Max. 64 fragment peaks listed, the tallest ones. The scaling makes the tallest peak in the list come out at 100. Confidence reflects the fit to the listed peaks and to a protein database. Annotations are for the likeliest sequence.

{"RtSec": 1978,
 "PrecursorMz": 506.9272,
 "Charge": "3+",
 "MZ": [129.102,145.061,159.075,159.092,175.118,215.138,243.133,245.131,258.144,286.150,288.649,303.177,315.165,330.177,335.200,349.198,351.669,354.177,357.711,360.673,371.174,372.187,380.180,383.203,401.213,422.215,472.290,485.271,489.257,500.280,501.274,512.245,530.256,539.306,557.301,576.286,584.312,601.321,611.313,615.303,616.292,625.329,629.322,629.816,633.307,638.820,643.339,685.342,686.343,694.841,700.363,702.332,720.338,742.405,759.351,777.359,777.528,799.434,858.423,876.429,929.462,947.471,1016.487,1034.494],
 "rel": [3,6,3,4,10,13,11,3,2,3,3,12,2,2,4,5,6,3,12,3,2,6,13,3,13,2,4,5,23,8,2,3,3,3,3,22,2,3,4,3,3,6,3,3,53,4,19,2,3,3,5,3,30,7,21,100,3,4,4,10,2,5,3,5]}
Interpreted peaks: 777.359 [y7], 633.307 [y5], 720.338 [y6], 489.257 [y3], 576.286 [y4], 759.351 [y7-H2O], 643.339 [b5], 380.180 [y7-H2O++], 401.213 [internal-K[+114.0429]SA], 215.138 [a2], 303.177 [y2], 243.133 [b2], 876.429 [y8], 175.118 [y1], 500.280 [internal-K[+114.0429]SAV], 742.405 [b6], 625.329 [b5-H2O], 372.187 [internal-EK[+114.0429]], 145.061 [internal-GS], 351.669 [y6-H2O++], 1034.494 [y10], 485.271 [b3], 947.471 [y9], 159.092 [imm W], 858.423 [y8-H2O], 638.820 [y11++], 799.434 [b7], 702.332 [y6-H2O], 354.177 [internal-EK[+114.0429]-H2O], 159.075 [internal-SA], 360.673 [y6++], 615.303 [y5-H2O], 383.203 [internal-K[+114.0429]SA-H2O], 245.131 [y3++], 286.150 [y2-NH3], 288.649 [y4++], 1016.487 [y10-H2O], 629.816 [y11-H2O++], 530.256 [internal-EK[+114.0429]SA], 258.144 [internal-SAV], 330.177 [internal-K[+114.0429]S], 929.462 [y9-H2O], 315.165 [internal-SAVG]
Putative peptide: IEK[+114.0429]SAVGSGSWQR (confidence 99%)
PTMs: a diglycine remnant of ubiquitin on K3 | Calculated monoisotopic mass: 1517.7587 Da | Precursor error: +0.7 ppm | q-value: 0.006 | Protein match: Myomesin 2 (Myom2, Q14BI5) | Protein's organism: Mus musculus | Precursor neutral mass: 1517.760 Da | Specificity: one end was not made by the enzyme | Residues whose order the peaks leave open: I1-E2

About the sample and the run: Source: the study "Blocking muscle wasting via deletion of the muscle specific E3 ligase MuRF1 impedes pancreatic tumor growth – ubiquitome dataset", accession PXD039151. Source species: Mus musculus. Recorded for this sample: material: tibialis anterior muscle (pooled); extract: diGly (K-ε-GG) ubiquitin remnant peptide enrichment. The proteins underwent trypsin digestion. Note that the data were acquired on Orbitrap Fusion Lumos with HCD fragmentation.